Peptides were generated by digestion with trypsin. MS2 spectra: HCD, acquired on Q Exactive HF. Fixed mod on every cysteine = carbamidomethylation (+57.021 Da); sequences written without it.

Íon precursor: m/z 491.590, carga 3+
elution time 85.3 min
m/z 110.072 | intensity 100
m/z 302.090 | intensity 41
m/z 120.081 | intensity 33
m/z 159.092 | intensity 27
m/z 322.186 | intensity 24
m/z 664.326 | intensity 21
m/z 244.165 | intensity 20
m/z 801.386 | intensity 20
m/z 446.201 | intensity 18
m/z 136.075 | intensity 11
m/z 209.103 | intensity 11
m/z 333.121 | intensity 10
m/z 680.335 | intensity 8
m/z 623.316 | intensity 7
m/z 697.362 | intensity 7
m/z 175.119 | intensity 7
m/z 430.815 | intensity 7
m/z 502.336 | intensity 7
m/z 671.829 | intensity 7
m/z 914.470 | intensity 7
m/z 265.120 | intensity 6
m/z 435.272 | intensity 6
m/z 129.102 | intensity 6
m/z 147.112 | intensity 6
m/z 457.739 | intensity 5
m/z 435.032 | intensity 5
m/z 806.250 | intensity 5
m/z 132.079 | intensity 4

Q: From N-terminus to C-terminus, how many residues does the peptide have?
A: Peptide length = 12 residues.

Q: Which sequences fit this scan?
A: LNW(diox)LLHFGESPK, highly likely

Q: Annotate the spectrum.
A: 110.07 -> imm. H | 120.08 -> imm. F | 129.10 -> y1-H2O | 147.11 -> y1 | 159.09 -> imm. W | 244.17 -> y2 | 333.12 -> NW(diox) internal | 446.20 -> b3 | 457.74 -> y8^2 | 623.32 -> y10^2 | 664.33 -> y6 | 671.83 -> y11-NH3^2 | 680.34 -> y11^2 | 801.39 -> y7 | 914.47 -> y8

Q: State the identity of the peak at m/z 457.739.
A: m/z 457.739, ion y8^2, the last 8 residues (LHFGESPK), charge 2+.

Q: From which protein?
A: 2-hydroxyacyl-CoA lyase (HACL, Q9LF46), residues 286 to 297 (shared; other genes: 2).